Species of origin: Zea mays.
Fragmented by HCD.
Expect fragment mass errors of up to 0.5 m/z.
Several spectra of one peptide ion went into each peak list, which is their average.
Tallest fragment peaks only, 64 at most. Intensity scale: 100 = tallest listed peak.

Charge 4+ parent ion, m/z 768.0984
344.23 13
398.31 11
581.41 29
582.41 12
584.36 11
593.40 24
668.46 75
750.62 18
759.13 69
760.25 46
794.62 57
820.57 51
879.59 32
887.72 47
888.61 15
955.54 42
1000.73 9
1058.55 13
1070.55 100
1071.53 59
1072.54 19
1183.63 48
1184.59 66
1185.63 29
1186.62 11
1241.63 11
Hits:
1) LHFHDC[Carbamidomethyl]FVQGC[Carbamidomethyl]DASVLLDDTASFTGEK, 0.90
Molecular formula: C133H197N35O45S2; Calculated monoisotopic mass: 3068.3644 Da; Intensity explained: 76%; Bond coverage: 12 of 26; Order not shown by the fragments: L1-F3, H4-Q9, C11-D12, S14-V15, D19-A21, T24-K27
Annotated peaks:
mz,ion
1070.55,y10
668.46,y6
759.13,b12++
1184.59,b9
1071.53,y10 13C
794.62,b13++
1183.63,y11
887.72,b15++
955.54,y9
879.59,b23+++
1185.63,b9 13C
581.41,y5
582.41,y5 13C
398.31,b3
1241.63,b10
1000.73,b17++